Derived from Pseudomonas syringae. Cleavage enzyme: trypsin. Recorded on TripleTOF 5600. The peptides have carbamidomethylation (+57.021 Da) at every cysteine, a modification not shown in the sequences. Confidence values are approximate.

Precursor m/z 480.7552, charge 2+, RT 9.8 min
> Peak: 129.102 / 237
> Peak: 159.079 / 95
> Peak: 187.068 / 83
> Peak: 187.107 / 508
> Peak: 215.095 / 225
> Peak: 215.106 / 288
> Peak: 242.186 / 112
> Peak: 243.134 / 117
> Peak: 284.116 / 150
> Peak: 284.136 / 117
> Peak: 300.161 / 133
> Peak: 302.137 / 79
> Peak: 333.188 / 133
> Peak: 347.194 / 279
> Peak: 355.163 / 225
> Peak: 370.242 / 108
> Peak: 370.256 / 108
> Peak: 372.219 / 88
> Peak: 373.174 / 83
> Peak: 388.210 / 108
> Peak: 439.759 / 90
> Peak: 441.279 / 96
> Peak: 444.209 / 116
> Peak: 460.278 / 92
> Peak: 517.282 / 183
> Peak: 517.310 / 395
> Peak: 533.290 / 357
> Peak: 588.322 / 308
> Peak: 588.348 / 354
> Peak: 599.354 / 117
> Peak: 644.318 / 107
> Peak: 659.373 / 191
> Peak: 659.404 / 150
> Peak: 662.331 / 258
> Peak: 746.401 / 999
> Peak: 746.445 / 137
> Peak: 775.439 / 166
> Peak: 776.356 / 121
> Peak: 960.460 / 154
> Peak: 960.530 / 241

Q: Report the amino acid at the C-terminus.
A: E = glutamate.

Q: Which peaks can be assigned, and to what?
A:
- y3, 347.194
- y4, 460.278
- y7, 659.373
- y8, 746.401
- b2, 215.106
- b3, 302.137
- b4, 373.174
- b5, 444.209
- b4-H2O, 355.163
- a2, 187.107

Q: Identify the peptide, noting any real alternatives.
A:
#1 DVSAAGLKAE (prob. 99%)

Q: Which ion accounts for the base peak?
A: m/z 746.401 = y8; the last 8 residues (SAAGLKAE), charge 1+.